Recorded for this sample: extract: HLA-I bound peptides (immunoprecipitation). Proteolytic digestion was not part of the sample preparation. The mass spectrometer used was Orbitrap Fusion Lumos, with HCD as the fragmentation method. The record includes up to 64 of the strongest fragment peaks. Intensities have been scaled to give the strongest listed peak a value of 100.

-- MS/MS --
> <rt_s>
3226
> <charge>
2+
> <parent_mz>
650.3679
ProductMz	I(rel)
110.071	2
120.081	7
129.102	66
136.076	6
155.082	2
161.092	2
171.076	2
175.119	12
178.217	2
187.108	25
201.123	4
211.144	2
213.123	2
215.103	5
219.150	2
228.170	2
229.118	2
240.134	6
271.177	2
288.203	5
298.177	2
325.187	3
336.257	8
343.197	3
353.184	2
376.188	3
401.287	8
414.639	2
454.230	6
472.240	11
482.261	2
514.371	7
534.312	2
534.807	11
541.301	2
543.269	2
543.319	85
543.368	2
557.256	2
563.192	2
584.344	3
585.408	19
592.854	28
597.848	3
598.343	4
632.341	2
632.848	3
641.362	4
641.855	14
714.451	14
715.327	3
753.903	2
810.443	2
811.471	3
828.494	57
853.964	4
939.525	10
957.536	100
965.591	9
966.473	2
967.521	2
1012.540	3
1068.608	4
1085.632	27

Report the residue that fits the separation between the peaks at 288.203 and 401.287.
The gap equals 113.084 and corresponds to leucine or isoleucine (L/I), which has a residue mass of 113.084.

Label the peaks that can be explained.
175.12 = y1, 288.20 = y2, 401.29 = y3, 514.37 = y4, 585.41 = y5, 714.45 = y6, 828.49 = y7, 957.54 = y8, 1085.63 = y9, 543.32 = y9++, 592.85 = y10++, 215.10 = b2, 343.20 = b3, 472.24 = b4, 715.33 = b6, 1012.54 = b9, 271.18 = y2-NH3, 811.47 = y7-NH3, 939.53 = y8-H2O, 1068.61 = y9-NH3, 534.31 = y9-H2O++, 534.81 = y9-NH3++, 584.34 = y10-NH3++, 325.19 = b3-H2O, 454.23 = b4-H2O, 187.11 = a2, 641.36 = parent-H2O++, 641.86 = parent-NH3++, 228.17 = internal VK

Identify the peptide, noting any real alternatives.
DVKENEALLLR
Conf.: confident, 99%

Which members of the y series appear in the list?
y1, y2, y3, y4, y5, y6, y7, y8, y9 and y10.

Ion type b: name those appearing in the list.
b2, b3, b4, b6 and b9.

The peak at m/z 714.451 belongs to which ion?
m/z 714.451, ion y6, the last 6 residues (EALLLR), charge 1+.

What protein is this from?
Fermitin family homolog 2 (FERMT2, Q96AC1), residues 263 to 273.